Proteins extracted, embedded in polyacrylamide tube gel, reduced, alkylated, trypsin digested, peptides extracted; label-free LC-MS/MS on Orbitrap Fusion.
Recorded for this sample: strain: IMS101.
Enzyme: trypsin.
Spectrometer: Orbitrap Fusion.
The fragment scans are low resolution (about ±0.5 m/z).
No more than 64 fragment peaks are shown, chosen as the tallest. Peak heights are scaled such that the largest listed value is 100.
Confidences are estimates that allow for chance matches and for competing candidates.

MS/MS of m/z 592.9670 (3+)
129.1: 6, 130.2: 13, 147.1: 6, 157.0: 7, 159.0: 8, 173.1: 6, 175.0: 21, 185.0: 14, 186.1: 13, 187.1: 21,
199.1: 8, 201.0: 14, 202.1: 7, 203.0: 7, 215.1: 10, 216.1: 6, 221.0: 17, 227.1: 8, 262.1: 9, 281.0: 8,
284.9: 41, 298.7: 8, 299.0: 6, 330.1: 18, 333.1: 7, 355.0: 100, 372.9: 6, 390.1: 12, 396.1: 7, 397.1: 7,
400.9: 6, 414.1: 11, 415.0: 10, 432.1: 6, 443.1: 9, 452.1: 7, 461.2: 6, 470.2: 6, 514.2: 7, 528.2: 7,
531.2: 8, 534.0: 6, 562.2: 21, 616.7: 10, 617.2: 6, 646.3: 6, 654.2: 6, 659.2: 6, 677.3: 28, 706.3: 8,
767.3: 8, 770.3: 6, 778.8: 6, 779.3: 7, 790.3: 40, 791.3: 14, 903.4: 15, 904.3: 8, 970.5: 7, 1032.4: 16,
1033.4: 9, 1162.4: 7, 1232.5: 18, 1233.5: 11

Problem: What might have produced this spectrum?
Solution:
1. DSQTIAEELLDTAKDK, almost certain, 99%

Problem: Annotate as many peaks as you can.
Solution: 147.1 is y1 | 262.1 is y2 | 390.1 is y3 | 461.2 is y4 | 562.2 is y5 | 677.3 is y6 | 790.3 is y7 | 903.4 is y8 | 452.1 is y8(2+) | 1032.4 is y9 | 1232.5 is y11 | 616.7 is y11(2+) | 203.0 is b2 | 432.1 is b4 | 778.8 is y14-H2O(2+) | 185.0 is b2-H2O | 414.1 is b4-H2O | 528.2 is b5-NH3 | 175.0 is a2 | 791.3 is y7 isotope | 904.3 is y8 isotope | 1033.4 is y9 isotope | 1233.5 is y11 isotope

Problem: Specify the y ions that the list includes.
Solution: y1, y2, y3, y4, y5, y6, y7, y8, y9 and y11.

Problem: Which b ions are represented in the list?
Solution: b2 and b4.

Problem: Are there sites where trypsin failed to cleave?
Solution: 1 missed, following K14.

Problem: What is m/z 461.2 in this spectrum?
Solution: m/z 461.2 represents y4, namely the last 4 residues (AKDK), charge 1+.